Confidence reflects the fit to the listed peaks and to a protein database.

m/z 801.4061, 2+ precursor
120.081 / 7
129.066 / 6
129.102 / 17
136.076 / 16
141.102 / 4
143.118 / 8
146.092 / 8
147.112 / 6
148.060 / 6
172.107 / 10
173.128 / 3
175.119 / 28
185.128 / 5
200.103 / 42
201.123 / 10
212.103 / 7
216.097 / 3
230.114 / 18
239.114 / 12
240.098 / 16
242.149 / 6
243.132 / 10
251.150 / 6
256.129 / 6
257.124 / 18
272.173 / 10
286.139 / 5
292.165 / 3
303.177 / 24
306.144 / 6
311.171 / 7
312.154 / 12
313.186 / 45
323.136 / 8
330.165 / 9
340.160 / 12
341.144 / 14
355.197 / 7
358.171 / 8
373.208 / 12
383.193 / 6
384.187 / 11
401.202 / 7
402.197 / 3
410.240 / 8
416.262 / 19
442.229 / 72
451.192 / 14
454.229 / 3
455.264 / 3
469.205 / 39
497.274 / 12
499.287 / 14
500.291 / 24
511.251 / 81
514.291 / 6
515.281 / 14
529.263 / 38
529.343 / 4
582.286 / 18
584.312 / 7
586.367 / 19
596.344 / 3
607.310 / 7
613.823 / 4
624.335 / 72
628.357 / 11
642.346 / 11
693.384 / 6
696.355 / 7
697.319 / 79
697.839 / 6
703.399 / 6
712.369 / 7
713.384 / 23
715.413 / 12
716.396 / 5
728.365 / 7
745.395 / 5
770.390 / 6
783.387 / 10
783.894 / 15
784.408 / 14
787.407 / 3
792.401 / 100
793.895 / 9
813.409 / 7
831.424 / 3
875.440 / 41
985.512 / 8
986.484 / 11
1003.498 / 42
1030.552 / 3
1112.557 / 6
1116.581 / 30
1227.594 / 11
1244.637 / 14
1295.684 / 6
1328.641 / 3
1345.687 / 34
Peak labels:
y1: 175.119
y2: 303.177
y3: 416.262
y4: 529.343
y5: 586.367
y6: 715.413
y7: 875.440
y8: 1003.498
y9: 1116.581
y10: 1244.637
y11: 1345.687
b2: 257.124
b3: 358.171
y10-H2O++: 613.823
y12-H2O++: 728.365
b2-H2O: 239.114
b2-NH3: 240.098
b3-H2O: 340.160
b3-NH3: 341.144
b4-NH3: 469.205
b5-NH3: 582.286
prec-H2O++: 792.401
First choice: QQTQLQC[Carbamidomethyl]EGLIQR - 99%
Modifications: carbamidomethylation on C7; Intensity explained: 34%; Backbone bonds with an ion: 11 of 12; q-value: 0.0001; Neutral mass: 1600.798 Da; Residues whose order the peaks leave open: none

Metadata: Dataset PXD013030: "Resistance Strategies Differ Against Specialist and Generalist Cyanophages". Sample details: organism: Synechococcus; treatment: cyanophage infection. Digestion protease: trypsin. MS instrument: Q Exactive | fragmentation: HCD.